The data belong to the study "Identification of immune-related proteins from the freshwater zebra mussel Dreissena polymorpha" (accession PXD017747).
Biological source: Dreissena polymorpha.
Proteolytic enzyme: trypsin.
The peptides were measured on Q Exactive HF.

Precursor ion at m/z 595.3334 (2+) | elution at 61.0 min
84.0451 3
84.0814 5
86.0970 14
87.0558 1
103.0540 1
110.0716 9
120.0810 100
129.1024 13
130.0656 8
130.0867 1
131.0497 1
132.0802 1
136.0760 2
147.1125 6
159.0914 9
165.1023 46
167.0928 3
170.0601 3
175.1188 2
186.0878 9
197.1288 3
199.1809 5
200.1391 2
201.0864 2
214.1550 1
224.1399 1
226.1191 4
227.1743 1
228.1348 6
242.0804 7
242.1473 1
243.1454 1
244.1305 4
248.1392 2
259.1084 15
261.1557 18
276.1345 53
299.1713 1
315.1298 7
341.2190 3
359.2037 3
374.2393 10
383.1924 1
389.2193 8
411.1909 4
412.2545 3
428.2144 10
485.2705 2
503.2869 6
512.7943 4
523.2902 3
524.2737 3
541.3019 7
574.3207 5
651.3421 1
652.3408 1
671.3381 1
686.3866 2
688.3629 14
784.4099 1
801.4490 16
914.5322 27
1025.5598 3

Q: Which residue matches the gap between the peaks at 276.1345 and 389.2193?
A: Observed difference: 113.0848. Matching residue: leucine or isoleucine (L/I). Residue mass: 113.0841.

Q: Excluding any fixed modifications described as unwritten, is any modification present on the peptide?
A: No, there is none to report.

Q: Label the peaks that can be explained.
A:
Imm-E-H2O: 84.0451
Imm-K-NH3: 84.0814
Imm-L/I: 86.0970
Imm-N: 87.0558
Imm-F: 120.0810
y1-H2O: 129.1024
y1-NH3: 130.0867
y1: 147.1125
internal NA: 186.0878
internal LL-CO: 199.1809
internal LN-CO: 200.1391
internal AE: 201.0864
internal LL: 227.1743
internal LN: 228.1348
y2-H2O: 243.1454
y2-NH3: 244.1305
a2: 248.1392
b2-NH3: 259.1084
y2: 261.1557
b2: 276.1345
internal LNA: 299.1713
internal NAE: 315.1298
internal LLN: 341.2190
y3: 374.2393
b3: 389.2193
internal LLNA: 412.2545
internal LNAE: 428.2144
y4-H2O: 485.2705
y4: 503.2869
y9-H2O²⁺: 512.7943
y5: 574.3207
y6-NH3: 671.3381
y6: 688.3629
y7: 801.4490
y8: 914.5322

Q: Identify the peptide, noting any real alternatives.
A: FQLLNAEINK (99%)

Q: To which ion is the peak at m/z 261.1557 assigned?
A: What appears at m/z 261.1557 is y2, namely the last 2 residues (NK), charge 1+.

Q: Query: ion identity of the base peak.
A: The ion Imm-F accounts for m/z 120.0810: the immonium ion of phenylalanine.

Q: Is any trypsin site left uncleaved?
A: Zero.

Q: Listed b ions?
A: b2 and b3.